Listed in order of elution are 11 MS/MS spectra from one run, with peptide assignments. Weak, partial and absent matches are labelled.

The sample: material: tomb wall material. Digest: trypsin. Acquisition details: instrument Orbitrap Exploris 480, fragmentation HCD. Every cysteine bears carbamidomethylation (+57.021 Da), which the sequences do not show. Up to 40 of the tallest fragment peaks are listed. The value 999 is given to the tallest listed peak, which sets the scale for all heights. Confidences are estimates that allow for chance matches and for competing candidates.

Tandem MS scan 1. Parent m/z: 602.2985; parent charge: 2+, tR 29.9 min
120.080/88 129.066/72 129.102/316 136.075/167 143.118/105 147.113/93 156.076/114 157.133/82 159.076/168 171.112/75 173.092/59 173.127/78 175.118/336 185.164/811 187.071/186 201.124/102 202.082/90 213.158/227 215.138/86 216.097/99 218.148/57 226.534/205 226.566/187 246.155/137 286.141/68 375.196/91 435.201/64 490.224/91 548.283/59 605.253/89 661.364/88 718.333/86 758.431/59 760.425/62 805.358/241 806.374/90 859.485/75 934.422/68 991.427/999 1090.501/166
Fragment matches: no ion series assigned
Putative IDs: unassigned

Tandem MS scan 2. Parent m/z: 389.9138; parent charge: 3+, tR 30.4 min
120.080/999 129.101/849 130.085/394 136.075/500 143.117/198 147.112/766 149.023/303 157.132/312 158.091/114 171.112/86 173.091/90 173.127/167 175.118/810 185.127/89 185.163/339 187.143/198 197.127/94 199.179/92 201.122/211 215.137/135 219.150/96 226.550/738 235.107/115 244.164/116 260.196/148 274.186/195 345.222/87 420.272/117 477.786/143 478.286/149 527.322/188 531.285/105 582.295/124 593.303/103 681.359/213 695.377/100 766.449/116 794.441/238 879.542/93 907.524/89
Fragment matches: 147.112 y1, 260.196 y2, 187.143 y3++, 420.272 y7++, 477.786 y8++, 527.322 y9++, 695.377 b6, 794.441 b7, 907.524 b8, 129.101 y1-H2O, 130.085 y1-NH3, 185.163 a2, 766.449 a7, 478.286 y8++ iso1
Putative IDs:
  IVDRPNVLIK picked at isotope +1	near certain, 99%

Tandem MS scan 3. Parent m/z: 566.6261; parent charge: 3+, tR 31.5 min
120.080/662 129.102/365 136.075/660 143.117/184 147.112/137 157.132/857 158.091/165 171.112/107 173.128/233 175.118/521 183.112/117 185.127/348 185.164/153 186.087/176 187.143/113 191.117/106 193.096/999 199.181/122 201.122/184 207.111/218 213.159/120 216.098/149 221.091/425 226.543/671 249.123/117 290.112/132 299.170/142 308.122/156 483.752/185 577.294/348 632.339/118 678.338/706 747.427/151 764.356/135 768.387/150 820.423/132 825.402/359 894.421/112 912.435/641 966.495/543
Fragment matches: 175.118 y1, 966.495 y8, 483.752 y8++, 185.127 b2, 299.170 b3, 158.091 y1-NH3, 157.132 a2, 120.080 immonium F, 136.075 immonium Y
Putative IDs:
  AINAFTNPSTNSYK(+14.02)R	long shot, 30%
  other	likely, 70%

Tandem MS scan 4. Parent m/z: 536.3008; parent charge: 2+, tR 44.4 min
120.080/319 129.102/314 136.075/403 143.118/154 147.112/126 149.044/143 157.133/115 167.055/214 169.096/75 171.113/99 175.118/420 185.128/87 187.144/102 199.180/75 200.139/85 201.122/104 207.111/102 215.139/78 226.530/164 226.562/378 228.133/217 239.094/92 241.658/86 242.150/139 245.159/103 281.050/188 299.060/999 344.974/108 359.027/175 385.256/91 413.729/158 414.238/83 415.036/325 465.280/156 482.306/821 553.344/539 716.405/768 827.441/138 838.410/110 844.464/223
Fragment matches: 385.256 y3, 482.306 y4, 553.344 y5, 716.405 y6, 844.464 y7, 228.133 b3, 465.280 y4-NH3, 827.441 y7-NH3, 200.139 a3, 136.075 immonium Y
Putative IDs:
  GGIQYAPPVR(+14.02)	long shot, 30%
  other	likely, 70%

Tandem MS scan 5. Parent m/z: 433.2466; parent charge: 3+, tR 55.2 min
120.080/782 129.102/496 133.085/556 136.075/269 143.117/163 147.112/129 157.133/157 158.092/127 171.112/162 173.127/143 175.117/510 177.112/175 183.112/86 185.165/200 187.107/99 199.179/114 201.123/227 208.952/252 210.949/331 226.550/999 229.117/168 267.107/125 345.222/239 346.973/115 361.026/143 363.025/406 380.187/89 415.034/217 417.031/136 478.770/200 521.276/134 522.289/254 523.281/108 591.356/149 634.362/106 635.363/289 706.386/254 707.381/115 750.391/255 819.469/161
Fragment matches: no ion series assigned
Putative IDs: unassigned

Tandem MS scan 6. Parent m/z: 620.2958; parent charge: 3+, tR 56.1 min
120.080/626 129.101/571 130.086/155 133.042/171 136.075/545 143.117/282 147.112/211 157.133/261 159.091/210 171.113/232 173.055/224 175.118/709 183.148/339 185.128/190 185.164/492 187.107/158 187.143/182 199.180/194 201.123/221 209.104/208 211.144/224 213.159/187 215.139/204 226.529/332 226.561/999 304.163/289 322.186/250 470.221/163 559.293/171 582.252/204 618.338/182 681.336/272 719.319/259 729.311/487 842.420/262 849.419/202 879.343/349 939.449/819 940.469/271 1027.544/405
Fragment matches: no ion series assigned
Putative IDs: none found

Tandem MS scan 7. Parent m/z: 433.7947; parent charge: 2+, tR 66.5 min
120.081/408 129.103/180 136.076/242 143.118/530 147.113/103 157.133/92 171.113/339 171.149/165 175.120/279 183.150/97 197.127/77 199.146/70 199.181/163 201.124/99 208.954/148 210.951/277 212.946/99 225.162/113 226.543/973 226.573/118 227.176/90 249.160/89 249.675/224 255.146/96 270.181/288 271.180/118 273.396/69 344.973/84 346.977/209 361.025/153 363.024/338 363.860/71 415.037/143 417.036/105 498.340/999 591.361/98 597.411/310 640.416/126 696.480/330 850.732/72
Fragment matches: 175.120 y1, 498.340 y4, 249.675 y4++, 597.411 y5, 696.480 y6, 171.113 b2, 270.181 b3, 271.180 y2-NH3, 143.118 a2
Putative IDs:
  GLVVPIIR	likely, 65%
  other	long shot, 35%

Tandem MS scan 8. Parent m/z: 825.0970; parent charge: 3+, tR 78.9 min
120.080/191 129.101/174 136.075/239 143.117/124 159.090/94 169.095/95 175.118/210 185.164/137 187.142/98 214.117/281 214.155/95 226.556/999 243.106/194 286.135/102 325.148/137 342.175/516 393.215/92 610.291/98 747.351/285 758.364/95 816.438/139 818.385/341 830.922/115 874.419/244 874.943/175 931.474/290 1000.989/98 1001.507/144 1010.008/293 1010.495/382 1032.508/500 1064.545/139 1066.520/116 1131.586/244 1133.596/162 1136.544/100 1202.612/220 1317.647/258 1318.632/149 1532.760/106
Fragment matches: no ion series assigned
Putative IDs: unknown

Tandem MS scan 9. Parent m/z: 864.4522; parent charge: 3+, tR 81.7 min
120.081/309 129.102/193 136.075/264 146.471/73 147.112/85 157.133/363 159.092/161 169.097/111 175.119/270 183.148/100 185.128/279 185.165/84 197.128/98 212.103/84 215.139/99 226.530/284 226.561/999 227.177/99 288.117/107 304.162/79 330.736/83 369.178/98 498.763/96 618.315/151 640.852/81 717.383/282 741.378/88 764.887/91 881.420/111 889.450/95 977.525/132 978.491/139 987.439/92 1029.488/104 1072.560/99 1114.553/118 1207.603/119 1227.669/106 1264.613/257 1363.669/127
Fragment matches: 175.119 y1, 304.162 y2, 618.315 y5, 717.383 y6, 977.525 y8, 1207.603 y10, 1264.613 y11, 1363.669 y12, 185.128 b2, 1114.553 b11, 1227.669 b12, 741.378 b15-NH3++, 978.491 b19-NH3++, 157.133 a2, 197.128 int(IT-H2O), 215.139 int(IT), 288.117 int(TDA), 120.081 immonium F
Putative IDs:
  AITDAIGDKTQLVGDDLFVTNVER picked at isotope +1	very likely, 90%

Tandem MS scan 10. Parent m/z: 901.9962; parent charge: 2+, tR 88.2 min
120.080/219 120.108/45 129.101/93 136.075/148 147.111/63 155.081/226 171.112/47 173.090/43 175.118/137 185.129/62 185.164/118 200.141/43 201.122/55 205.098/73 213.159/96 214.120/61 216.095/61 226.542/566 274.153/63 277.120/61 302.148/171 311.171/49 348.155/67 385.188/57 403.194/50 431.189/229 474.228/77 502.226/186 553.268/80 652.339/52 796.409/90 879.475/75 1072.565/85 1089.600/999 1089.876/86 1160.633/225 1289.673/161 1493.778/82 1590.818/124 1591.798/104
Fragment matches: no ion series assigned
Putative IDs: no confident match

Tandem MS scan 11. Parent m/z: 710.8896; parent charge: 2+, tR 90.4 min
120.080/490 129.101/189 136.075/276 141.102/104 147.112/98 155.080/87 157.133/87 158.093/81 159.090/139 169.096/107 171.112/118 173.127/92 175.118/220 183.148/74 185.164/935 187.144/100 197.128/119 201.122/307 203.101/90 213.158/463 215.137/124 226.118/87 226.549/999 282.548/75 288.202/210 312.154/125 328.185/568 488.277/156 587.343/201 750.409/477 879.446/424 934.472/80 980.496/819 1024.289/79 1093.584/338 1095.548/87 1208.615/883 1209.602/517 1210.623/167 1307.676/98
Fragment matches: no ion series assigned
Putative IDs: none found